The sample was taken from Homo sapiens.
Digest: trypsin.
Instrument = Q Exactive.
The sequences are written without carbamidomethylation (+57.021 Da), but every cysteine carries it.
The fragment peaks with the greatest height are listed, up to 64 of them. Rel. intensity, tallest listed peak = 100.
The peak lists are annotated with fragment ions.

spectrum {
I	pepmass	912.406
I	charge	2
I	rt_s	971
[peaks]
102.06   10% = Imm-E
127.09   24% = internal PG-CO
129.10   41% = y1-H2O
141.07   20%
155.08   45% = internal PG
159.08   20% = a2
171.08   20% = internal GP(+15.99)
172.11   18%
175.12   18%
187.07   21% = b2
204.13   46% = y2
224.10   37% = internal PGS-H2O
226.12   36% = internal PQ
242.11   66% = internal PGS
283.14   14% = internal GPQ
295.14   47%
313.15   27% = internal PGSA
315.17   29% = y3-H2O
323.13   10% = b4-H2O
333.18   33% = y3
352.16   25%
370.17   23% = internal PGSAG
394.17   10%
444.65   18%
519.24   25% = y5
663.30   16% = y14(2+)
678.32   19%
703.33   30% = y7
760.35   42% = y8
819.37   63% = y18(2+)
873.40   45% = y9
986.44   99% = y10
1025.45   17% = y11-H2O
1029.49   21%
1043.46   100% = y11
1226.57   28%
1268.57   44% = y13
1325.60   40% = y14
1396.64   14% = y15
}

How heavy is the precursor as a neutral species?
The neutral mass is 1822.797 Da, from (m/z − 1.00728) × 2.

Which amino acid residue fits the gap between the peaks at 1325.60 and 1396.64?
The gap equals 71.04 and corresponds to alanine (A), which has a residue mass of 71.04.

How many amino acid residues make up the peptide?
The peptide is 20 residues long.

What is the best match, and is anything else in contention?
GEPGSAGPQGP(+15.99)P(+15.99)GPSGEEGK, probability 90%

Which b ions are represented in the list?
b2.

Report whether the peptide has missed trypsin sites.
No missed sites.

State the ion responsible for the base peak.
The peak at m/z 1043.46 is assigned to y11, which represents the last 11 residues (GPPGPSGEEGK), charge 1+.